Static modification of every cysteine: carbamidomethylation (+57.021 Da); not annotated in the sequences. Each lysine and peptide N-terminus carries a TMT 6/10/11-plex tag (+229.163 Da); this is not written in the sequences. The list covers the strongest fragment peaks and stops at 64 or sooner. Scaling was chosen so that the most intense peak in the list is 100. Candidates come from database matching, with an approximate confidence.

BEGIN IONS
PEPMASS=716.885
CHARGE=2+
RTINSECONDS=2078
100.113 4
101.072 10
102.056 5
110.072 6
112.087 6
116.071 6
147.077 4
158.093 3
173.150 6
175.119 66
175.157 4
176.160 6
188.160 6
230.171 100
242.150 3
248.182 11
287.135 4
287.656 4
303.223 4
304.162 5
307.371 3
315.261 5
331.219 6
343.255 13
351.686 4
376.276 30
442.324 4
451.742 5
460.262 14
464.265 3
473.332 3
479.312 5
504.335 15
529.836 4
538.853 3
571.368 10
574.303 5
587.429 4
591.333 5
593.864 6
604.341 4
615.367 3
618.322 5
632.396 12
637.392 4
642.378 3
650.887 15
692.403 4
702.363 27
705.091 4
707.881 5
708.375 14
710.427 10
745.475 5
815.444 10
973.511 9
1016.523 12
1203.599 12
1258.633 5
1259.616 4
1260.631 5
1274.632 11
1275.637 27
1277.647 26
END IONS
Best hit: TENQISNLER
Certainty: 99%
PTMs: only the fixed ones | Elemental formula: C56[13C]4H102N17[15N]O22 | Monoisotopic mass: 1431.7521 Da | Intensity explained: 48% | Backbone bonds with an ion: 8 of 9 | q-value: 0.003 | Protein's organism: Oreochromis niloticus | Measured neutral mass: 1431.755 Da | Order taken from the database: S6-N7
Fragment ions: imm. Q = 101.072, imm. E = 102.056, imm. R-NH3 = 112.087, y1-NH3 = 158.093, y1 = 175.119, whole tag = 230.171, y2-NH3 = 287.135, a1 = 303.223, y2 = 304.162, b1 = 331.219, b2 = 460.262, b3 = 574.303, y5 = 618.322, b4 = 702.363, precursor-H2O++ = 707.881, precursor-NH3++ = 708.375, b5 = 815.444, y8 = 973.511, b7 = 1016.523

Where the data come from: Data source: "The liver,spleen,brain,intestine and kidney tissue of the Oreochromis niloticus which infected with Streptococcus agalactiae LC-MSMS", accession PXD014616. The sample was obtained from Oreochromis niloticus niloticus. The sample: fraction: 5. Enzyme: trypsin. Instrument and fragmentation method: Q Exactive, HCD.